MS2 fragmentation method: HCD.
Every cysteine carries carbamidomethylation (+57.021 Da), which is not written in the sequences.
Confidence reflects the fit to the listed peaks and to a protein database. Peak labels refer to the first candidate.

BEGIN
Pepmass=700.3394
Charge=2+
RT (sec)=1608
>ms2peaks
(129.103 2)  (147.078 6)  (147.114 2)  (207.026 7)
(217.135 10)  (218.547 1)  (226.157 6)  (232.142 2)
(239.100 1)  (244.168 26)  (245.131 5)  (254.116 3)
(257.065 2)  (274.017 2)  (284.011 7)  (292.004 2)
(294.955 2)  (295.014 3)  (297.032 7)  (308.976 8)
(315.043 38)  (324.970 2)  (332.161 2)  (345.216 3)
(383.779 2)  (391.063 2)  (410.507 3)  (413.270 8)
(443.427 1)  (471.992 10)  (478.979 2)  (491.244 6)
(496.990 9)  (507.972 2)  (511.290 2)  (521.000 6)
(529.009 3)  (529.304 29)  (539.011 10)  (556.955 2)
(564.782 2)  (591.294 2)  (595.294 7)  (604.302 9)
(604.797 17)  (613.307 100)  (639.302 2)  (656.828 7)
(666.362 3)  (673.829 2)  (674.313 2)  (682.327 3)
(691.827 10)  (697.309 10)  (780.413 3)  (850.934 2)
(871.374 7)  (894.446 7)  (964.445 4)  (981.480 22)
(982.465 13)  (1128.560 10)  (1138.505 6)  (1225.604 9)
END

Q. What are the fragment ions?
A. y1+ at 147.114, y2+ at 244.168, y3+ at 345.216, y5+ at 529.304, y6+ at 666.362, y7+ at 780.413, y8+ at 894.446, y9+ at 981.480, y9++ at 491.244, y10+ at 1128.560, y10++ at 564.782, y11+ at 1225.604, y11++ at 613.307, y12++ at 656.828, b8+ at 871.374, y1-H2O+ at 129.103, y2-H2O+ at 226.157, y5-H2O+ at 511.290, y9-NH3+ at 964.445, y11-H2O++ at 604.302, y11-NH3++ at 604.797, b3-H2O+ at 254.116, b11-H2O+ at 1138.505, a2+ at 147.078, p-NH3++ at 691.827, PF-CO internal at 217.135, PF internal at 245.131, SPF internal at 332.161, PFSNNH internal at 697.309

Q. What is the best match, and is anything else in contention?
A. SSPFSNNHPSTPK, almost certain, 99%

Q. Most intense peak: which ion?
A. mz=613.307; ion=y11++; description=the last 11 residues (PFSNNHPSTPK), charge 2+

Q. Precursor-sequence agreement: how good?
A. From the calculated m/z, 700.3337, an error of +8.2 ppm follows.

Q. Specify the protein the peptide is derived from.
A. Chondrosarcoma-associated gene 1 protein (CSAG1, Q6PB30), residues 43 to 55.

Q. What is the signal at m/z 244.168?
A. m/z 244.168 is y2+: the last 2 residues (PK), charge 1+.